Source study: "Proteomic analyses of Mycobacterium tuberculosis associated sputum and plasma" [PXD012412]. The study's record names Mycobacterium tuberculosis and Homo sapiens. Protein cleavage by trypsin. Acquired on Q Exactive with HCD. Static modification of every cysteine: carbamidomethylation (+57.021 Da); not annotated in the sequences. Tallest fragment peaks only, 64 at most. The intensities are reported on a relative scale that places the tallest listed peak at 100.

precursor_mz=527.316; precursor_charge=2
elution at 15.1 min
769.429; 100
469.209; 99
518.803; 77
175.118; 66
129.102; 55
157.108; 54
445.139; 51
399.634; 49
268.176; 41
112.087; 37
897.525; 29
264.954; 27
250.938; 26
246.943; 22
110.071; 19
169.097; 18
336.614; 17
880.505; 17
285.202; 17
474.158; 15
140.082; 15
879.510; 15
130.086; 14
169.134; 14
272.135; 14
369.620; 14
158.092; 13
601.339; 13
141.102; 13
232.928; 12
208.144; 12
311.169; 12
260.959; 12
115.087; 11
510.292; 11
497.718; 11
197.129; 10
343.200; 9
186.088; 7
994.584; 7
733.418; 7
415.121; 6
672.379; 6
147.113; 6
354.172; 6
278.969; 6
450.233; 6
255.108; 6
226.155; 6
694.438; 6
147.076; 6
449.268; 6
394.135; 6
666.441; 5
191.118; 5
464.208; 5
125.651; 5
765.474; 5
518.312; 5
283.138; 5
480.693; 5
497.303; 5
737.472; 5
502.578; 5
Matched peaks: 175.118 = y1+ +R, 601.339 = y6+, 672.379 = y7+ +A, 769.429 = y8+ +P, 897.525 = y9+ +K, 449.268 = y9++, 285.202 = b2+ +RK, 694.438 = b7+, 765.474 = b8+ +A, 879.510 = b9+ +N, 157.108 = y1-H2O+, 158.092 = y1-NH3+, 272.135 = y2-NH3+, 880.505 = y9-NH3+, 268.176 = b2-NH3+, 666.441 = a7+, 737.472 = a8+, 518.312 = prec-H2O++, 518.803 = prec-NH3++, 112.087 = R-NH3 immonium
Candidate peptides:
1) RKPALGAANR (99%)
Modifications: none; Theoretical neutral mass: 1052.6203 Da; Cleavages seen: 7 of 9; Protein match: Lactoperoxidase (LPO, P22079)